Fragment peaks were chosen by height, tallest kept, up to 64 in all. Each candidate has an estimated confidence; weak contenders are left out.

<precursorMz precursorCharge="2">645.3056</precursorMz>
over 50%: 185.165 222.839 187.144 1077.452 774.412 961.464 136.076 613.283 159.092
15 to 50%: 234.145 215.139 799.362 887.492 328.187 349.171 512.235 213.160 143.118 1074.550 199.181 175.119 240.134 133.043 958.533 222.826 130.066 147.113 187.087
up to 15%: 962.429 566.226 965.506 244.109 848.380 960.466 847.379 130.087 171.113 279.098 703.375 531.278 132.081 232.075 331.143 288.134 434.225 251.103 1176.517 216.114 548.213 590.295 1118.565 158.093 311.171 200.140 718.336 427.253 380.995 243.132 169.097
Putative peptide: IVDYWTYDSK
Probability: 99%
Mods: none
Elemental formula: C61H84N12O19
Error: -0.7 ppm
Order not fixed by the main ion series: none
Peak identities:
mz,ion
185.165,a2
1077.452,y8
136.076,Imm-Y
613.283,y5
159.092,Imm-W
234.145,y2
799.362,y6
328.187,b3
349.171,y3
512.235,y4
213.160,b2
147.113,y1
962.429,y7
566.226,int. DYWT
130.087,y1-NH3
1176.517,y9

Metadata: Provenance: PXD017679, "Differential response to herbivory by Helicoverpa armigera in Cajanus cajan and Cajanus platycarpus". Taxon: Cajanus cajan. Leaf protein extraction, FASP digestion with trypsin, C18 stage-tip cleanup, LC-MS/MS on Q Exactive HF. Conditions of this sample: material: leaf. The digesting enzyme was trypsin. The spectra were recorded on Q Exactive HF.